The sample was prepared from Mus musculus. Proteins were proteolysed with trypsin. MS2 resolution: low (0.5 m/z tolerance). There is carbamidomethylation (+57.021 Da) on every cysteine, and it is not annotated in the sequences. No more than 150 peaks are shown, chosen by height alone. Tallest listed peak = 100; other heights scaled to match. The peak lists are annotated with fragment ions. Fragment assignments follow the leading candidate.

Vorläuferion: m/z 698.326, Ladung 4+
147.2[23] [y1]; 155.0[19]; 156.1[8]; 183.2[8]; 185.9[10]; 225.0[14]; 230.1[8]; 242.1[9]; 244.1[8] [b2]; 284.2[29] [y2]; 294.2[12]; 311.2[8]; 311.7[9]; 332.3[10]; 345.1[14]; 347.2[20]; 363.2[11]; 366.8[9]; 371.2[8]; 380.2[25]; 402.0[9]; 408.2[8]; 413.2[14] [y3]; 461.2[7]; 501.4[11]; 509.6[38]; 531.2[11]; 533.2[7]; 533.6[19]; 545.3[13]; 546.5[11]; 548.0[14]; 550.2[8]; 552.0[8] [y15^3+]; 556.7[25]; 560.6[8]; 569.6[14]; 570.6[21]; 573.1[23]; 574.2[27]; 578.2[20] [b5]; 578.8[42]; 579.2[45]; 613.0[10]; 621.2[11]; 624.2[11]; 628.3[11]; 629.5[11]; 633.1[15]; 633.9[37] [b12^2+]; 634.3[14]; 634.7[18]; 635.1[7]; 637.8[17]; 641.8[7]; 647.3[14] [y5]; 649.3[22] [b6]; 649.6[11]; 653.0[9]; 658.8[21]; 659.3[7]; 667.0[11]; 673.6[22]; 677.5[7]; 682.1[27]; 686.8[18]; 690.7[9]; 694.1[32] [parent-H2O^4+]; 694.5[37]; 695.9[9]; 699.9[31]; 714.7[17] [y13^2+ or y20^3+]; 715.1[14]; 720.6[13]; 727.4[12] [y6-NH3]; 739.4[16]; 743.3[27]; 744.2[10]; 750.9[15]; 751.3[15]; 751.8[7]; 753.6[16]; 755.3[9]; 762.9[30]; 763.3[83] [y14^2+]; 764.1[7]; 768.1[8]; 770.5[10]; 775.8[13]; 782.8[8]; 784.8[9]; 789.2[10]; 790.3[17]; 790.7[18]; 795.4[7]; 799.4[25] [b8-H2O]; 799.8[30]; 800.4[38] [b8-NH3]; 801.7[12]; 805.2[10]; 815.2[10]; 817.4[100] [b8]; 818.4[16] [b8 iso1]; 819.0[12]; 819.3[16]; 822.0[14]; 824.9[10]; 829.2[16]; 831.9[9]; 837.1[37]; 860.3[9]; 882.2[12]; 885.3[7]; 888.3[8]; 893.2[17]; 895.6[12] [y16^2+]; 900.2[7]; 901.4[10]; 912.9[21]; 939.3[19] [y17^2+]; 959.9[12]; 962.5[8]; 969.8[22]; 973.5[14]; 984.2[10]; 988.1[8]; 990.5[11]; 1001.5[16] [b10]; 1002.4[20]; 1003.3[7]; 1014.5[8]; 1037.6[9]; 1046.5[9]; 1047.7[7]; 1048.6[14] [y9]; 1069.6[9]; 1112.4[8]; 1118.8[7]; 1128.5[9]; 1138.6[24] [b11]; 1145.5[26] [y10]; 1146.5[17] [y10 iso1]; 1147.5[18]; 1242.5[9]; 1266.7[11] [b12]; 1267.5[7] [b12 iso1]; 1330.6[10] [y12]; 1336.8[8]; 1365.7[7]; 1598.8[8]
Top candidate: SRSCSAPAPSHQPPGKPCSGPAYEHK (0.99)
PTMs: only the fixed ones
Monoisotopic mass: 2789.2762 Da
Cleavages seen: 15 of 25
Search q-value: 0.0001
Protein match: Properdin (Cfp, P11680)
Stretches of unproven order: S1-R2, S3-S5, P7-A8, G15-K16, C18-P21, A22-Y23